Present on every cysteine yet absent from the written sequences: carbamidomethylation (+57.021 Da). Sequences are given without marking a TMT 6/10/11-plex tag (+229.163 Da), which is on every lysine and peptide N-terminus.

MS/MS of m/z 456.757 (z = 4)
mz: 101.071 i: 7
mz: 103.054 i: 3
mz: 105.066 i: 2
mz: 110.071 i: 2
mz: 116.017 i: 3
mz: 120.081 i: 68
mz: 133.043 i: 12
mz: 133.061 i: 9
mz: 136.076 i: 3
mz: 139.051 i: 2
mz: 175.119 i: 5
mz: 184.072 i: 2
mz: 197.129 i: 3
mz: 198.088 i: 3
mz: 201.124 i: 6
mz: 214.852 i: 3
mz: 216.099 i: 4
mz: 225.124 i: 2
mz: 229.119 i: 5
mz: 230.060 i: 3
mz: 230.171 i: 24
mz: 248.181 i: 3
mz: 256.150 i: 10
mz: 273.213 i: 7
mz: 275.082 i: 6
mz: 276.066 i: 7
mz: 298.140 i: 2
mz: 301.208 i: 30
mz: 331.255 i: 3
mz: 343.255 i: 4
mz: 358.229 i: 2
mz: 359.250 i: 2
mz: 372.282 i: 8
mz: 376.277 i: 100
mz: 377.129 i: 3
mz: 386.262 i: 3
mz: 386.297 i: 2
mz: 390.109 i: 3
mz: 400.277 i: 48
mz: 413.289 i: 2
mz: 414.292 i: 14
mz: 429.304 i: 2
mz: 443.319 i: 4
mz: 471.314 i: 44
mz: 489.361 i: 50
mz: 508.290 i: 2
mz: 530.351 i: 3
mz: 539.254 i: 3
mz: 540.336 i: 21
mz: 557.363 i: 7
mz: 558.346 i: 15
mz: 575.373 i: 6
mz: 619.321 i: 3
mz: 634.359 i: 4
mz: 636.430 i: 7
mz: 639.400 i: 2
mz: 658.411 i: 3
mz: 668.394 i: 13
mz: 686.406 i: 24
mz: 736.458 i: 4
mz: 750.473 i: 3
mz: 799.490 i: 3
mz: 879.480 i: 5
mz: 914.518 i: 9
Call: AVASQLDCNFLK (confident)
PTMs: only the fixed ones
Elemental formula: C75[13C]8H136N18[15N]2O23S
Calculated mass: 1823.0017 Da
Explained intensity: 81%
Bond coverage: 11 of 11
Protein match: 26S proteasome regulatory subunit 10B (PSMC6, P62333)
Observed mass: 1822.999 Da
Residues whose order the peaks leave open: none
Peak assignments: 376.277 y1, 489.361 y2, 636.430 y3, 750.473 y4, 301.208 b1, 400.277 b2, 471.314 b3, 558.346 b4, 686.406 b5, 799.490 b6, 914.518 b7, 359.250 y1-NH3, 540.336 b4-H2O, 668.394 b5-H2O, 273.213 a1, 372.282 a2, 443.319 a3, 530.351 a4, 658.411 a5, 198.088 int. SQ-H2O, 201.124 int. LD-CO, 216.099 int. SQ, 229.119 int. LD, 275.082 int. CN, 276.066 int. DC, 390.109 int. DCN, 101.071 immonium Q, 120.081 immonium F, 133.043 immonium C(cam), 230.171 whole tag

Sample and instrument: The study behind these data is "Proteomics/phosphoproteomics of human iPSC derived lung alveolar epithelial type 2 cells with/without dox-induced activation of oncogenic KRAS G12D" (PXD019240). The sample derives from Homo sapiens. Experimental condition: strain: iPSC line with NKX2-1 GFP and SFTPC tdTomato reporters; material: iPSC-derived alveolar epithelial type 2 cells; genotype: doxycycline-inducible KRAS G12D in AAVS1; extract: whole proteome; tmt mix: doxycycline vs vehicle. The digesting enzyme was trypsin. Analysis was carried out on Q Exactive HF-X. The software merged each recognised isotope cluster into one peak at charge 1.